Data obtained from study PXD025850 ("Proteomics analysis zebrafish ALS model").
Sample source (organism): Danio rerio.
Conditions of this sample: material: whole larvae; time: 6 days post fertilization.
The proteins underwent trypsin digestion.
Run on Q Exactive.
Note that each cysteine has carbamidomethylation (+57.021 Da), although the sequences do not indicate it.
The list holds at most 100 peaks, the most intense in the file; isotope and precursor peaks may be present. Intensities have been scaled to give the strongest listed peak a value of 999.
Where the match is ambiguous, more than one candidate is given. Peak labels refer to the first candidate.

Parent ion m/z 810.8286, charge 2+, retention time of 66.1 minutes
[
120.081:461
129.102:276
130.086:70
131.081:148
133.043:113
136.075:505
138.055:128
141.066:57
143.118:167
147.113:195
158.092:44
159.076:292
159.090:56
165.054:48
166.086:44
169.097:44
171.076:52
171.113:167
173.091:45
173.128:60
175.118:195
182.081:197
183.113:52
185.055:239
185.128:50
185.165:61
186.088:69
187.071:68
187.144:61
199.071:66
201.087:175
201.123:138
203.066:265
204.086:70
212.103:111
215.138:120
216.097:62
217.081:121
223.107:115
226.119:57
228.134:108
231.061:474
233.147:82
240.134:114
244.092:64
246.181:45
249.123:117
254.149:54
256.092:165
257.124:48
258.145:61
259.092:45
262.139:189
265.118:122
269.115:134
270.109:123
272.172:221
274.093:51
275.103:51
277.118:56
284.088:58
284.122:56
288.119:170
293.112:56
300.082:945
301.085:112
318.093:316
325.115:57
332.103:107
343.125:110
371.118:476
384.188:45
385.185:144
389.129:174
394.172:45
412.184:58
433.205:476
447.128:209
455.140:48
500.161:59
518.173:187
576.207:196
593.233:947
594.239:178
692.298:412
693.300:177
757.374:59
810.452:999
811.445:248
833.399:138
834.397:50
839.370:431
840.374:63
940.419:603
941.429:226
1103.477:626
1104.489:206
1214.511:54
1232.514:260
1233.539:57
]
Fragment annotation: 147.113: y1 | 262.139: y2 | 433.205: y4 | 593.233: y5 | 692.298: y6 | 839.370: y7 | 940.419: y8 | 1103.477: y9 | 1232.514: y10 | 231.061: b2 | 318.093: b3 | 389.129: b4 | 518.173: b5 | 129.102: y1-H2O | 130.086: y1-NH3 | 576.207: y5-NH3 | 1214.511: y10-H2O | 300.082: b3-H2O | 371.118: b4-H2O | 500.161: b5-H2O | 203.066: a2 | 131.081: int(SA-CO) | 141.066: int(SA-H2O) | 159.076: int(SA) | 173.091: int(AE-CO) | 201.087: int(AE) | 249.123: int(TF) | 265.118: int(YT) | 270.109: int(SAE-H2O) | 275.103: int(EY-H2O) | 288.119: int(SAE) | 293.112: int(EY) | 332.103: int(CGN) | 412.184: int(YTF) | 447.128: int(CGND) | 120.081: imm F | 133.043: imm C(cam) | 136.075: imm Y | 301.085: b3-H2O 13C | 594.239: y5 13C | 693.300: y6 13C | 840.374: y7 13C | 941.429: y8 13C | 1104.489: y9 13C
Potential peptides: {"DDSAEYTFVCGNDK": 0.99}
PTMs: only the fixed ones; Precursor error: +1.0 ppm; Backbone bonds with an ion: 11 of 13; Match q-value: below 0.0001; Protein match: Titin isoform X1 (ttn.2, A0AC58GHF7); Observed mass: 1619.643 Da; Stretches of unproven order: G11-N12